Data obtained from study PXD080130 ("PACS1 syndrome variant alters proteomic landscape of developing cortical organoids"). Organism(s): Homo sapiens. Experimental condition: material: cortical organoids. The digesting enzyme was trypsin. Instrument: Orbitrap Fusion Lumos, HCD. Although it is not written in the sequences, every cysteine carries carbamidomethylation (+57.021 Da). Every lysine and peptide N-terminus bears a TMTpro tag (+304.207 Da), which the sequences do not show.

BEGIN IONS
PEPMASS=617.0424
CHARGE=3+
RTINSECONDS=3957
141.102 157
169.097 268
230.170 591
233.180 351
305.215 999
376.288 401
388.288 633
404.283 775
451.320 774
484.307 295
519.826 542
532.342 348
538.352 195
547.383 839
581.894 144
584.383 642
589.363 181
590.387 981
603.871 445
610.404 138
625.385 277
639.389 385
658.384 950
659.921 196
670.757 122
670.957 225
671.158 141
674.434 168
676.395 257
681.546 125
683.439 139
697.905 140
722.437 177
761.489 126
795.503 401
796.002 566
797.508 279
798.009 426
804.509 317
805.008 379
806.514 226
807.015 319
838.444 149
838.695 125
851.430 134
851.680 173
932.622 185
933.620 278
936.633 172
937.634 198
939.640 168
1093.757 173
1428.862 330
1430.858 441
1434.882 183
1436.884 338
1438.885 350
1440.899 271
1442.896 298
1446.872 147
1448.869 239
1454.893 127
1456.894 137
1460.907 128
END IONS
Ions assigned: 451.320 y1 +K, 1093.757 y4 +PLK, 547.383 y4(2+), 404.283 b1 +V, 532.342 b2 +Q, 589.363 b3 +G, 581.894 y5-98(2+), 610.404 y6-98(2+), 674.434 y7-98(2+), 658.384 b4-98, 376.288 a1, 584.383 p-98(3+), 305.215 tag ion
Likeliest peptide: VQGS(+79.97)PLKK (0.99)
Mods: phosphorylation on S4; Formula: C62[13C]21H145N14[15N]6O23P; Mass error: -0.1 ppm; Share of listed intensity explained: 31%; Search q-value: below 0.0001; Protein: A-kinase anchor protein 12 (AKAP12, Q02952); Residues: 511-518; Organism: Homo sapiens